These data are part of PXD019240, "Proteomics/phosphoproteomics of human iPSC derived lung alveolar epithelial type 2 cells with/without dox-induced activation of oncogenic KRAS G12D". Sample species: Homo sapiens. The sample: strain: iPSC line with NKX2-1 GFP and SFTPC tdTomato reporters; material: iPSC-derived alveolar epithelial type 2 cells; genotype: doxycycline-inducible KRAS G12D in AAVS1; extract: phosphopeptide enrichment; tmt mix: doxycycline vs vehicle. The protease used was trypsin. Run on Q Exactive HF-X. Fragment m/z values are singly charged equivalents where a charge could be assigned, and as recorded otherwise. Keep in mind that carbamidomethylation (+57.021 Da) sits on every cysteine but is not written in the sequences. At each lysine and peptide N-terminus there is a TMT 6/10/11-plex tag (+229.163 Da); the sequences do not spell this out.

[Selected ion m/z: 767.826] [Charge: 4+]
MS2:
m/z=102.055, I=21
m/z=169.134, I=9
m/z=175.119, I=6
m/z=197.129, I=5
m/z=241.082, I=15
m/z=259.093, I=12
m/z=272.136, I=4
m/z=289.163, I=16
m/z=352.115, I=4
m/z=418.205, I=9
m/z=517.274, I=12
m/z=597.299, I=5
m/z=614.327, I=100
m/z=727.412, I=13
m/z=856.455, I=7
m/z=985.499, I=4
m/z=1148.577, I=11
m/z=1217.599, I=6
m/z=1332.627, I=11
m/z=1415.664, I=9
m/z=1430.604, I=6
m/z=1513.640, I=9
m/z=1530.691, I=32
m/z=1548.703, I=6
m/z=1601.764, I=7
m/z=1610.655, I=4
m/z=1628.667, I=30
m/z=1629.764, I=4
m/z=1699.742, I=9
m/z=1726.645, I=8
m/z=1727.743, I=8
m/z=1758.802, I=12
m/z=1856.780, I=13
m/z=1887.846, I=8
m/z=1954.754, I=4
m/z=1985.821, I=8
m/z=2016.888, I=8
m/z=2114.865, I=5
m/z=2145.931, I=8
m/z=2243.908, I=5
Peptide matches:
1) SQTTTERDS[+79.9663]DT[+79.9663]DVEEEELPVENR, tentative, 50%
2) S[+79.9663]QTTTERDSDT[+79.9663]DVEEEELPVENR, doubtful, 25%
3) SQT[+79.9663]TTERDSDT[+79.9663]DVEEEELPVENR, doubtful, 10%
4) SQTT[+79.9663]TERDSDT[+79.9663]DVEEEELPVENR, doubtful, 5%
Protein match: Mediator of DNA damage checkpoint protein 1 (MDC1, Q14676) | Organism: Homo sapiens | Precursor neutral mass: 3067.275 Da
Fragment matches for the leading candidate: 102.06 = imm E | 169.13 = int(PV-CO) | 175.12 = y1 | 197.13 = int(PV) | 241.08 = int(EE-H2O) | 259.09 = int(EE) | 272.14 = y2-NH3 | 289.16 = y2 | 418.21 = y3 | 517.27 = y4 | 597.30 = y5-NH3 | 614.33 = y5 | 727.41 = y6 | 856.46 = y7 | 985.50 = y8 | 1148.58 = b8 | 1217.60 = b9-H3PO4 | 1332.63 = b10-H3PO4 | 1430.60 = b10 | 1513.64 = b11-H3PO4 | 1628.67 = b12-H3PO4 | 1726.65 = b12 | 1727.74 = b13-H3PO4 | 1856.78 = b14-H3PO4 | 1954.75 = b14 | 1985.82 = b15-H3PO4 | 2114.87 = b16-H3PO4 | 2243.91 = b17-H3PO4